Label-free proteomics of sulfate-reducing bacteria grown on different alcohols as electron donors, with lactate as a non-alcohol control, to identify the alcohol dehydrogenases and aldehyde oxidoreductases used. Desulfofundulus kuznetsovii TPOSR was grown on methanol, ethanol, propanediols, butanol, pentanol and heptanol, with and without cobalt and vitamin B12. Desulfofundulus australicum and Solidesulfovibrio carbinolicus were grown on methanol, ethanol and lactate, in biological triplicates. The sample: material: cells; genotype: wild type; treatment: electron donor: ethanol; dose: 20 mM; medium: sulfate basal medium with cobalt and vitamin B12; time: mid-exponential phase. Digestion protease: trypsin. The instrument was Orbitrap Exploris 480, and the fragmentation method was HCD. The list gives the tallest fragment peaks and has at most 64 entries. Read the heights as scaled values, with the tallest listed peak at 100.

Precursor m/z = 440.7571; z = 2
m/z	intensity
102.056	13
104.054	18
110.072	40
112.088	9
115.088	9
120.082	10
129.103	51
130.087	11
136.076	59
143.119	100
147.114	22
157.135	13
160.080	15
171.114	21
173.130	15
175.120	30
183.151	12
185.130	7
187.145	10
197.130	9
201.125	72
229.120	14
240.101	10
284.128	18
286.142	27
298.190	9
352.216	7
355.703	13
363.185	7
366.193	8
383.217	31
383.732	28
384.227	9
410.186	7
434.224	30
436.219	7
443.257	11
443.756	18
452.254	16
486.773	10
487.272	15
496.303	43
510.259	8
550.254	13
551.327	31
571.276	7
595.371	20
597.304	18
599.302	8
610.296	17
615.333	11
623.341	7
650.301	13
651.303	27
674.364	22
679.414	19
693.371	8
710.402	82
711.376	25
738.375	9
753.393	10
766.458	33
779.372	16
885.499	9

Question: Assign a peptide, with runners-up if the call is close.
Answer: GIDVLHAR - 0.99

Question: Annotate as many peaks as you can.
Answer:
ion	m/z
H immonium	110.072
R-NH3 immonium	112.088
a2	143.119
b2	171.114
y1	175.120
b3	286.142
y5²⁺	298.190
y6²⁺	355.703
y3-NH3	366.193
y3	383.217
y4	496.303
y5	595.371
y6-NH3	693.371
y6	710.402